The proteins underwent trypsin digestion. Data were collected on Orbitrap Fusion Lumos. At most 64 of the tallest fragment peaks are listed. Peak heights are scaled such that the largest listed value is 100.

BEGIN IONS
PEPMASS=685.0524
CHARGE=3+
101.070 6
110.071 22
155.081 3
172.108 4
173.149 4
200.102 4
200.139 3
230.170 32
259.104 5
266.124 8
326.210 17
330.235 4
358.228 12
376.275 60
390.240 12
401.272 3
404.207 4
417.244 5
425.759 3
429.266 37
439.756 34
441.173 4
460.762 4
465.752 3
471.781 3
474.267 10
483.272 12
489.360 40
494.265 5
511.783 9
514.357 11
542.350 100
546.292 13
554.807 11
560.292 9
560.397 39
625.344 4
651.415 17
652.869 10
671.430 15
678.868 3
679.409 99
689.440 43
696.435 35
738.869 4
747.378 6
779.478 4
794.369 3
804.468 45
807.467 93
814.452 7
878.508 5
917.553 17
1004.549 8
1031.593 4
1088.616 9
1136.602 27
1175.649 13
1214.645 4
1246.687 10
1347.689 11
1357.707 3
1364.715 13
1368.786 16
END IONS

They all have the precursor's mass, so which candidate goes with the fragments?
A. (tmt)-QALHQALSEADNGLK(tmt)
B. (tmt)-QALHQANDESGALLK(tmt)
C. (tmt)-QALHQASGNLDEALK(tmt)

Select C ((tmt)-QALHQASGNLDEALK(tmt)). The b and y ion matches total 11 for A, 11 for B and 23 for C.

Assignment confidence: very strong, 99%
Ions assigned: 101.070 immonium Q, 110.071 immonium H, 172.108 int. QA-CO, 200.102 int. QA, 230.170 intact tag, 259.104 int. SGN, 266.124 int. HQ, 330.235 a1+, 358.228 b1+, 376.275 y1+, 401.272 a2+, 429.266 b2+, 439.756 b6++, 474.267 b7-H2O++, 483.272 b7++, 489.360 y2+, 511.783 b8++, 514.357 a3+, 542.350 b3+, 560.292 b9-NH3++, 560.397 y3+, 625.344 b10++, 651.415 a4+, 671.430 y4-H2O+, 678.868 y11-H2O++, 679.409 b4+, 689.440 y4+, 738.869 b12-NH3++, 747.378 b12++, 779.478 a5+, 804.468 y5+, 807.467 b5+, 878.508 b6+, 917.553 y6+, 1004.549 b8-H2O+, 1031.593 y7+, 1088.616 y8+, 1136.602 b9+, 1175.649 y9+, 1246.687 y10+, 1347.689 b11-NH3+, 1357.707 y11-NH3+, 1364.715 b11+